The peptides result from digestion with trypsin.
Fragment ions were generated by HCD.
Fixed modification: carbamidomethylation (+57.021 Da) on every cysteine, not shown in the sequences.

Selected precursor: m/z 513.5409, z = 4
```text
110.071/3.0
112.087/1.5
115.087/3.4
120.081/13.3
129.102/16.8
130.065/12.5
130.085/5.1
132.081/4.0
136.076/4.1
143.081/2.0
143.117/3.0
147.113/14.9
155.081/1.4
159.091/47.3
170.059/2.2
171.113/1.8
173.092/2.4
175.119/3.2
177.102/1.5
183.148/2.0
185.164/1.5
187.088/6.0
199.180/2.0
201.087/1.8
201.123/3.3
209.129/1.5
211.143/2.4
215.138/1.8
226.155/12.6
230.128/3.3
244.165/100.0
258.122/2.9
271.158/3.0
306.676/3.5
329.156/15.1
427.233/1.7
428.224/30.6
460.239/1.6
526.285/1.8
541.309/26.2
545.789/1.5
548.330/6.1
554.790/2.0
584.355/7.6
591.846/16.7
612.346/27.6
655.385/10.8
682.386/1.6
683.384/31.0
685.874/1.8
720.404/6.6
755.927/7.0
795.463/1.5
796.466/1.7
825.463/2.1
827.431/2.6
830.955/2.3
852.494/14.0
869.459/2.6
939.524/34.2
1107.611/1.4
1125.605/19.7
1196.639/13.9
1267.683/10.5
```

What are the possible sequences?
RGDVLAAWSGIRPLVTDPK (prob. 0.99)

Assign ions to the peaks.
244.165 is y2; 159.091 is immonium W; 683.384 is b7; 428.224 is b4; 612.346 is b6; 541.309 is b5; 129.102 is y1-H2O; 591.846 is y11^2+; 329.156 is b3; 147.113 is y1; 226.155 is y2-H2O; 655.385 is a7; 584.355 is a6; 755.927 is y14^2+; 720.404 is y13^2+; 548.330 is y10^2+; 130.085 is y1-NH3; 306.676 is b6^2+; 115.087 is AA-CO internal; 201.123 is VT internal; 230.128 is AW-CO internal; 143.117 is GI-CO internal; 271.158 is b5^2+; 258.122 is AW internal; 869.459 is b8; 211.143 is PL internal; 143.081 is AA internal; 183.148 is PL-CO internal; 526.285 is PLVTD internal; 171.113 is GI internal; 460.239 is y4; 112.087 is immonium R-NH3

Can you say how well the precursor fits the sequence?
Calculated m/z: 513.5404; error: +1.0 ppm.